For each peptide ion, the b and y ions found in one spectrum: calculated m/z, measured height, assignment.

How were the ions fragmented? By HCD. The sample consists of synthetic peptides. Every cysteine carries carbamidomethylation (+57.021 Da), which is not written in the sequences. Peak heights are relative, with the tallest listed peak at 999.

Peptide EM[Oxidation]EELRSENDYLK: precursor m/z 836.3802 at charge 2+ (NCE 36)
	{147.113, 999} = y1
	{260.197, 625} = y2
	{277.085, 97} = b2
	{406.128, 20} = b3
	{423.260, 321} = y3
	{535.170, 23} = b4
	{538.287, 40} = y4
	{569.299, 76} = y9 2+
	{625.254, 31} = b10 2+
	{633.820, 29} = y10 2+
	{652.330, 75} = y5
	{868.405, 94} = y7
	{1020.430, 28} = b8
	{1024.506, 66} = y8
	{1137.590, 36} = y9
	{1249.500, 589} = b10
	{1395.675, 35} = y11
	{1412.563, 118} = b11
	{1525.647, 28} = b12

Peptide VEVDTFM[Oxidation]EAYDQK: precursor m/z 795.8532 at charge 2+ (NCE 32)
	{147.113, 96} = y1
	{229.118, 999} = b2
	{275.171, 205} = y2
	{328.187, 59} = b3
	{390.198, 182} = y3
	{443.214, 39} = b4
	{524.226, 23} = y8 2+
	{544.261, 17} = b5
	{553.262, 193} = y4
	{624.299, 173} = y5
	{691.330, 17} = b6
	{753.341, 148} = y6
	{900.377, 168} = y7
	{1047.445, 113} = y8
	{1148.493, 116} = y9
	{1263.520, 180} = y10
	{1362.588, 95} = y11
	{1491.631, 16} = y12

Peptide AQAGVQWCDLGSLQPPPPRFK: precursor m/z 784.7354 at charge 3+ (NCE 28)
	{147.113, 138} = y1
	{200.103, 414} = b2
	{271.140, 154} = b3
	{322.698, 73} = y5 2+
	{328.162, 76} = b4
	{371.224, 113} = y6 2+
	{419.750, 699} = y7 2+
	{427.230, 100} = b5
	{555.289, 86} = b6
	{644.388, 99} = y5
	{741.441, 227} = y6
	{838.493, 999} = y7
	{899.459, 239} = y15 2+
	{963.488, 233} = y16 2+
	{1041.533, 312} = y18 2+
	{1077.052, 432} = y19 2+
	{1223.690, 97} = y11

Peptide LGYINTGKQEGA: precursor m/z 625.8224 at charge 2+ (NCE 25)
	{147.076, 127} = y2
	{171.113, 60} = b2
	{276.119, 52} = y3
	{334.176, 647} = b3
	{404.178, 44} = y4
	{447.260, 163} = b4
	{459.238, 46} = y9 2+
	{488.267, 40} = b9 2+
	{532.273, 114} = y5
	{540.770, 108} = y10 2+
	{552.788, 271} = b10 2+
	{561.303, 69} = b5
	{581.299, 176} = b11 2+
	{589.294, 335} = y6
	{662.351, 77} = b6
	{690.342, 343} = y7
	{804.385, 999} = y8
	{847.467, 68} = b8
	{917.469, 370} = y9
	{975.526, 109} = b9
	{1080.532, 51} = y10
	{1104.568, 111} = b10
	{1137.553, 124} = y11

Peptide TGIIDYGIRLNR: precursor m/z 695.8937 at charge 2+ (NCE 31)
	{159.076, 20} = b2
	{175.119, 112} = y1
	{272.160, 133} = b3
	{289.162, 11} = y2
	{364.730, 13} = y6 2+
	{385.245, 14} = b4
	{402.246, 29} = y3
	{446.262, 999} = y7 2+
	{500.271, 29} = b5
	{503.775, 29} = y8 2+
	{558.347, 8} = y4
	{560.317, 43} = y9 2+
	{616.859, 27} = y10 2+
	{645.370, 24} = y11 2+
	{720.356, 9} = b7
	{728.453, 13} = y6
	{891.516, 30} = y7
	{1006.543, 31} = y8
	{1102.625, 96} = b10
	{1119.627, 19} = y9
	{1216.668, 80} = b11

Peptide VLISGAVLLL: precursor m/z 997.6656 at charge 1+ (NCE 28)
	{213.160, 102} = b2
	{245.186, 38} = y2
	{326.244, 87} = b3
	{413.276, 44} = b4
	{470.297, 118} = b5
	{541.334, 876} = b6
	{640.403, 999} = b7
	{672.429, 56} = y7
	{753.487, 639} = b8
	{866.571, 222} = b9

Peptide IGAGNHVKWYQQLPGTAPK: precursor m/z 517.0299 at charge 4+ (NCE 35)
	{147.113, 148} = y1
	{171.113, 143} = b2
	{242.150, 33} = b3
	{244.166, 416} = y2
	{285.666, 253} = y6 2+
	{299.171, 45} = b4
	{315.203, 89} = y3
	{413.214, 16} = b5
	{416.250, 25} = y4
	{418.884, 22} = b11 3+
	{461.570, 21} = b12 3+
	{472.926, 15} = y12 3+
	{473.272, 121} = y5
	{499.265, 24} = b13 3+
	{550.273, 39} = b6
	{563.793, 32} = b10 2+
	{570.325, 999} = y6
	{627.823, 77} = b11 2+
	{632.336, 41} = y17 3+
	{640.336, 48} = b18 3+
	{644.838, 19} = y11 2+
	{649.342, 68} = b7
	{651.343, 60} = y18 3+
	{683.409, 42} = y7
	{691.852, 75} = b12 2+
	{777.437, 29} = b8
	{811.467, 37} = y8

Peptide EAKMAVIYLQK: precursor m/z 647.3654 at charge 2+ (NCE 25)
	{147.113, 334} = y1
	{201.087, 32} = b2
	{275.171, 268} = y2
	{329.182, 160} = b3
	{388.255, 171} = y3
	{453.741, 49} = b8 2+
	{460.222, 390} = b4
	{510.283, 24} = b9 2+
	{531.260, 140} = b5
	{547.326, 800} = y9 2+
	{551.319, 398} = y4
	{582.844, 404} = y10 2+
	{630.328, 182} = b6
	{664.403, 439} = y5
	{743.412, 155} = b7
	{763.471, 421} = y6
	{834.508, 917} = y7
	{906.475, 160} = b8
	{965.549, 999} = y8
	{1019.559, 149} = b9
	{1093.644, 77} = y9
	{1147.618, 61} = b10

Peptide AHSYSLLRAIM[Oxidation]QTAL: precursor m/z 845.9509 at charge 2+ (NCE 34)
	{132.102, 49} = y1
	{203.139, 49} = y2
	{209.103, 999} = b2
	{296.135, 263} = b3
	{500.272, 45} = b9 2+
	{630.332, 66} = b11 2+
	{659.315, 46} = b6
	{694.361, 51} = b12 2+
	{744.885, 39} = b13 2+
	{780.404, 30} = b14 2+
	{919.503, 39} = y8
	{928.500, 68} = b8
	{999.537, 27} = b9
	{1112.621, 75} = b10
	{1232.703, 44} = y11
	{1259.656, 40} = b11
	{1395.766, 82} = y12
	{1482.798, 137} = y13

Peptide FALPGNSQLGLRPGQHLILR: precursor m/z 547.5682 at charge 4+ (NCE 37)
	{175.119, 237} = y1
	{219.113, 999} = b2
	{288.203, 70} = y2
	{326.219, 56} = y5 2+
	{332.197, 54} = b3
	{401.287, 174} = y3
	{420.595, 16} = y11 3+
	{458.289, 20} = y12 3+
	{467.285, 68} = y8 2+
	{486.271, 18} = b5
	{514.371, 156} = y4
	{529.986, 16} = y14 3+
	{545.336, 68} = y9 2+
	{587.008, 13} = y16 3+
	{601.878, 75} = y10 2+
	{619.359, 502} = y17 3+
	{630.388, 846} = y11 2+
	{651.430, 46} = y5
	{686.930, 678} = y12 2+
	{750.960, 255} = y13 2+
	{794.476, 389} = y14 2+
	{836.510, 11} = y7
	{851.497, 320} = y15 2+
	{880.008, 940} = y16 2+
	{928.534, 86} = y17 2+
	{933.563, 178} = y8

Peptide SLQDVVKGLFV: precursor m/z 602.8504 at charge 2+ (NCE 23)
	{118.086, 203} = y1
	{201.123, 356} = b2
	{265.155, 760} = y2
	{329.182, 205} = b3
	{378.239, 14} = y3
	{381.250, 9} = y7 2+
	{414.235, 11} = b8 2+
	{435.260, 50} = y4
	{444.209, 171} = b4
	{470.777, 96} = b9 2+
	{502.792, 926} = y9 2+
	{543.277, 298} = b5
	{544.311, 204} = b10 2+
	{559.334, 65} = y10 2+
	{563.355, 282} = y5
	{642.346, 211} = b6
	{662.424, 613} = y6
	{761.492, 189} = y7
	{770.441, 34} = b7
	{827.462, 99} = b8
	{876.519, 751} = y8
	{940.546, 999} = b9
	{1004.578, 432} = y9
	{1087.615, 335} = b10

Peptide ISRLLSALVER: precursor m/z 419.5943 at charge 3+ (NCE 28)
	{175.119, 181} = y1
	{179.116, 3} = b3 2+
	{201.123, 26} = b2
	{202.119, 50} = y3 2+
	{235.658, 16} = b4 2+
	{258.661, 95} = y4 2+
	{292.200, 15} = b5 2+
	{294.179, 13} = y5 2+
	{304.162, 305} = y2
	{335.716, 20} = b6 2+
	{337.695, 5} = y6 2+
	{357.224, 101} = b3
	{371.235, 28} = b7 2+
	{403.230, 960} = y3
	{427.777, 2} = b8 2+
	{470.309, 138} = b4
	{516.314, 512} = y4
	{528.830, 64} = y9 2+
	{572.346, 999} = y10 2+
	{583.393, 139} = b5
	{587.351, 220} = y5
	{670.425, 142} = b6
	{674.383, 236} = y6
	{741.462, 410} = b7
	{787.467, 9} = y7
	{854.546, 67} = b8
	{900.551, 8} = y8

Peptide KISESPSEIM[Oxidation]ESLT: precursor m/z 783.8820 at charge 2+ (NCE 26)
	{120.066, 273} = y1
	{233.150, 440} = y2
	{242.186, 210} = b2
	{329.218, 108} = b3
	{458.261, 318} = b4
	{486.256, 174} = b9 2+
	{545.293, 811} = b5
	{559.774, 435} = b10 2+
	{596.260, 241} = y5
	{624.295, 692} = b11 2+
	{667.811, 677} = b12 2+
	{724.353, 550} = b13 2+
	{729.378, 189} = b7
	{858.420, 499} = b8
	{971.504, 999} = b9
	{1022.471, 278} = y9
	{1118.540, 430} = b10
	{1247.582, 403} = b11
	{1334.614, 334} = b12